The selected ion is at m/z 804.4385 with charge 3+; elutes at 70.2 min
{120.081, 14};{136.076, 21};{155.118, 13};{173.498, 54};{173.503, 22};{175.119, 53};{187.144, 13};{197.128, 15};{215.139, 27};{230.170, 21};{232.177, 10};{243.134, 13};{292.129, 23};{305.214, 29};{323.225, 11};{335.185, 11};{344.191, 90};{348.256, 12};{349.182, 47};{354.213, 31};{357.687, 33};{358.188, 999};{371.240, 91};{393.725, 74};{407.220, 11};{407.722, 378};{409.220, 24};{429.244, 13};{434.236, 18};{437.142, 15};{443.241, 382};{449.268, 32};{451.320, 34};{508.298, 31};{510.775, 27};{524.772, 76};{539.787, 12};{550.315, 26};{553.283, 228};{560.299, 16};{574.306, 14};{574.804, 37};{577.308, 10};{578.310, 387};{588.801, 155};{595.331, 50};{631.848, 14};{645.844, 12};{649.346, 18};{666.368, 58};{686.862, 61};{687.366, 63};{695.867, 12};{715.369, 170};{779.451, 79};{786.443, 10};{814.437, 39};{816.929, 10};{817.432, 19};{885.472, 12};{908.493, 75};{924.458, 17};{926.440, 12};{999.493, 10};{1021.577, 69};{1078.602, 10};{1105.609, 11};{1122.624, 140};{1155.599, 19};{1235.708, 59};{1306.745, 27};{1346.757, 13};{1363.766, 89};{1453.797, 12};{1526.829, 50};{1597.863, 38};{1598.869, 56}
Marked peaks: 175.12 is y1; 371.24 is y3; 508.30 is y4; 595.33 is y5; 666.37 is y6; 779.45 is y7; 908.49 is y8; 1021.58 is y9; 1122.62 is y10; 1235.71 is y11; 1306.75 is y12; 1363.77 is y13; 1526.83 is y14; 1597.86 is y15; 449.27 is b2; 578.31 is b3; 715.37 is b4; 358.19 is b4^2+; 814.44 is b5; 407.72 is b5^2+; 885.47 is b6; 443.24 is b6^2+; 524.77 is b7^2+; 553.28 is b8^2+; 588.80 is b9^2+; 695.87 is b11^2+; 816.93 is b13^2+; 354.21 is y3-NH3; 649.35 is y6-NH3; 1105.61 is y10-NH3; 560.30 is b3-H2O; 349.18 is b4-H2O^2+; 434.24 is b6-H2O^2+; 686.86 is b11-H2O^2+; 550.32 is a3; 786.44 is a5; 187.14 is IT-CO internal; 197.13 is PV internal; 215.14 is IT internal; 243.13 is LE internal; 292.13 is AYG internal; 409.22 is LASH internal; 136.08 is imm Y; 305.21 is tag ion; 687.37 is b11-H2O^2+ 13C; 817.43 is b13^2+ 13C; 1598.87 is y15 13C
Call: [TMTpro]-GSEHVAYGAITLELASHPVR
Confidence: confident, 99%
Close rivals: -
Chemical formula: C101[13C]7H172N28[15N]2O32; Precursor error: +0.3 ppm; Explained intensity: 87%; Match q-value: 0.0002; Protein match: Metabotropic glutamate receptor 3 (Grm3, P31422); Taxon: Rattus norvegicus

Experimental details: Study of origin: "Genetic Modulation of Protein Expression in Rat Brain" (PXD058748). Organism of origin: Rattus norvegicus. Sample details: material: whole brain. The proteins were cleaved with trypsin. Mass spectrometer: Orbitrap Fusion. Fragmentation method: HCD.